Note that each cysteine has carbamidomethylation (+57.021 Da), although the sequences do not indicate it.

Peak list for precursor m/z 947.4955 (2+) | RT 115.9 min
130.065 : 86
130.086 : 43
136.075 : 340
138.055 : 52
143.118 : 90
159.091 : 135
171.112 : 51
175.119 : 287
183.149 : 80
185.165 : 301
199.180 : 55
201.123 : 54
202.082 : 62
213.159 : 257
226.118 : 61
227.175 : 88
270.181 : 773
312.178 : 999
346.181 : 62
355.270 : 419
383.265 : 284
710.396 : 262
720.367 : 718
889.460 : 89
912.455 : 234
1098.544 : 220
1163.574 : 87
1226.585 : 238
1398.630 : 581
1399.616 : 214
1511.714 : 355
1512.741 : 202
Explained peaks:
175.119	y1 +R
312.178	y2 +H
710.396	y6
912.455	y8 +SD
1098.544	y9 +W
1226.585	y10 +Q
1398.630	y12 +GD
1511.714	y13 +I
213.159	b2 +IV
270.181	b3 +G
383.265	b4 +I
185.165	a2
355.270	a4
143.118	int(GI-28)
171.112	int(GI)
199.180	int(II-28)
227.175	int(II)
159.091	imm. W
Proposed sequence: IVGIIGDQWSDLLGDHR
Reliability: 0.99
Alternatives: none close
PTMs: none
Elemental formula: C84H132N24O26
Mass error: +1.0 ppm
Bond coverage: 10 of 16
Residues whose order the peaks leave open: I1-V2, G6-D7, S10-D11, L12-D15

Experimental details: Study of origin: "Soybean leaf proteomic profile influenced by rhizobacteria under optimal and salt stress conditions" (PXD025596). Species sampled: Glycine max. The sample: material: leaf; setting: growth chamber, vermiculite; time: 28 days after planting. The digestion used trypsin. MS/MS acquired on Q Exactive HF.